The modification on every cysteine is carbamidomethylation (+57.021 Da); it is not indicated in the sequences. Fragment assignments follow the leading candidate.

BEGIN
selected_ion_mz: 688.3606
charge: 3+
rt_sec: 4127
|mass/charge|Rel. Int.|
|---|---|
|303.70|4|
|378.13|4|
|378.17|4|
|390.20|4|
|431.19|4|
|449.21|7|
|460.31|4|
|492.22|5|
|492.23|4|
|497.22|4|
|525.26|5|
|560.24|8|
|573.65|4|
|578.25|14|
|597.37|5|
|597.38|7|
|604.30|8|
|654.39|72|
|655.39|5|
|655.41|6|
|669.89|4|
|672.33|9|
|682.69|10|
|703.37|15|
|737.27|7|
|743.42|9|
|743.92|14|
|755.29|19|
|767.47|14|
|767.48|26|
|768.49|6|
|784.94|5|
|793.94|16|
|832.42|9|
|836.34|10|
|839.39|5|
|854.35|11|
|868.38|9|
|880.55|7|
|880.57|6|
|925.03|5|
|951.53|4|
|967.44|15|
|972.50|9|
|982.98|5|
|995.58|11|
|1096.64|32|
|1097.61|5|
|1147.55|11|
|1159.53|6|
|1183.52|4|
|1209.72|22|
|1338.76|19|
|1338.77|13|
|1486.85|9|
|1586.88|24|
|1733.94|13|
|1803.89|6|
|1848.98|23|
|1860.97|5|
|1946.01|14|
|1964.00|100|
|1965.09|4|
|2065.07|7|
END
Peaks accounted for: 1964.00 y17 | 654.39 y6 | 1096.64 y10 | 767.48 y7 | 1586.88 y14 | 1848.98 y16 | 1209.72 y11 | 1338.76 y12 | 793.94 y14(2+) | 967.44 b8 | 1946.01 y17-18 | 743.92 y13(2+) iso1 | 578.25 b5 | 1733.94 y15 | 854.35 b7 | 995.58 y9 | 682.69 precursor-17(3+) | 836.34 b7-18 | 743.42 y13(2+) | 560.24 b5-18 | 880.55 y8 | 1803.89 b16 | 597.37 y5 | 784.94 y14-18(2+) | 378.17 internal TFE | 1183.52 b10 | 390.20 internal FEI | 378.13 internal N(deam)DF | 460.31 y4 | 669.89 y12(2+)
Peptide: VN(deam)DFTFEITDLLGHSLIK (95%)
Mods: deamidation on N2
Molecular formula: C95H147N21O30
Theoretical neutral mass: 2062.0623 Da
Explained intensity: 67%
Bonds covered: 15 of 17
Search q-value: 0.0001
Precursor neutral mass: 2062.060 Da
Order not fixed by the main ion series: S15-L16, I17-K18

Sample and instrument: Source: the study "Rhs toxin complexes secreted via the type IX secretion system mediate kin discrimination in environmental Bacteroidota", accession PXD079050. The analysed material came from Chryseobacterium nematophagum. Conditions of this sample: material: culture supernatant (secreted proteins); genotype: wild type; time: overnight culture; extract: TCA precipitation. The protein sample was treated with trypsin for digestion. The instrument was timsTOF HT.